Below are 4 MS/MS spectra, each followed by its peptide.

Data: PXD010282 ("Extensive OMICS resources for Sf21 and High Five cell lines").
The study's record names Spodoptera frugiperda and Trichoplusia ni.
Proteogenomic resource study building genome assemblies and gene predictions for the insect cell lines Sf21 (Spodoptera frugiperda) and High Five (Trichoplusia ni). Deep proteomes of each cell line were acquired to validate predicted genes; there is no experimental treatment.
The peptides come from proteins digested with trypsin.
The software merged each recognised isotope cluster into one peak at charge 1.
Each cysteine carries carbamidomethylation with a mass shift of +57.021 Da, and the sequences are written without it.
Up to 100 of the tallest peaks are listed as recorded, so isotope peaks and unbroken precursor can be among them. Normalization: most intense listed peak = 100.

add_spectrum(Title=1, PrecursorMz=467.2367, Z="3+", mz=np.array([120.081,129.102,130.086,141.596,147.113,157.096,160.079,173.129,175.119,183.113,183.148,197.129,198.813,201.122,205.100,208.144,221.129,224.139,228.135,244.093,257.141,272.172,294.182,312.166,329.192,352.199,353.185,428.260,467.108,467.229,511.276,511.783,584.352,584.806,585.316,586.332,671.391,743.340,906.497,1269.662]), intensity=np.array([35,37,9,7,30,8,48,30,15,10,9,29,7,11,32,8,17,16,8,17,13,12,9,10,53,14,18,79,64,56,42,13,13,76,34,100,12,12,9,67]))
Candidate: GPSGFEGPSGVVGPR
Posterior probability: 0.90
Annotated peaks:
- 120.081: immonium F
- 175.119: y1
- 272.172: y2
- 312.166: y3-NH3
- 329.192: y3
- 428.260: y4
- 584.352: y6
- 671.391: y7

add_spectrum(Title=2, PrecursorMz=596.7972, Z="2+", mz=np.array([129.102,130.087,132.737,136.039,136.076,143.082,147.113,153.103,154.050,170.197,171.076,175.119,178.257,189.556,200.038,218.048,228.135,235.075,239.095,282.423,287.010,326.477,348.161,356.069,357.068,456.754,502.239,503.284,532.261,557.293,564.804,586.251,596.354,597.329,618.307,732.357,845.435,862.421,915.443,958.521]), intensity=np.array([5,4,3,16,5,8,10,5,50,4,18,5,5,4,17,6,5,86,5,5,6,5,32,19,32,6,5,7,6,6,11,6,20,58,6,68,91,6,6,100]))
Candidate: SM(+15.99)LLNDDQLK
Posterior probability: 0.99
Annotated peaks:
- 129.102: y1-H2O
- 130.087: y1-NH3
- 147.113: y1
- 171.076: b2-CH4SO
- 228.135: internal-LN
- 235.075: b2
- 348.161: b3
- 503.284: y4
- 618.307: y5
- 732.357: y6
- 845.435: y7
- 958.521: y8

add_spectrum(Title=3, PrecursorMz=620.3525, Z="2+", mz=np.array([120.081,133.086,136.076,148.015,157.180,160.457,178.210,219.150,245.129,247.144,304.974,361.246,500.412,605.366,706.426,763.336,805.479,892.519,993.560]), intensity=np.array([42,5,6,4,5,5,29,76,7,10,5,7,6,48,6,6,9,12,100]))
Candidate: FVTSSLPFITK
Posterior probability: 0.99
Annotated peaks:
- 120.081: immonium F
- 219.150: a2
- 245.129: internal-PF
- 247.144: b2
- 361.246: y3
- 605.366: y5
- 805.479: y7
- 892.519: y8
- 993.560: y9

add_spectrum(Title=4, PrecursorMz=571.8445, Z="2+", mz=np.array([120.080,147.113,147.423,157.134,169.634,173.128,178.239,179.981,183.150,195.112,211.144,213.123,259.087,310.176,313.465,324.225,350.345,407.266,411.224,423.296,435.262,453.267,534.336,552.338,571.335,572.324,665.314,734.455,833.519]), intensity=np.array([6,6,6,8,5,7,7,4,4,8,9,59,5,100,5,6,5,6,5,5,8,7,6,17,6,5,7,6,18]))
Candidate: EPLLVPLAPPP
Posterior probability: 0.90
Annotated peaks:
- 183.150: internal-PL-CO
- 195.112: y2-H2O
- 211.144: internal-PL
- 213.123: y2
- 310.176: y3
- 423.296: internal-PLLV
- 435.262: b4-H2O
- 453.267: b4
- 552.338: b5
- 833.519: b8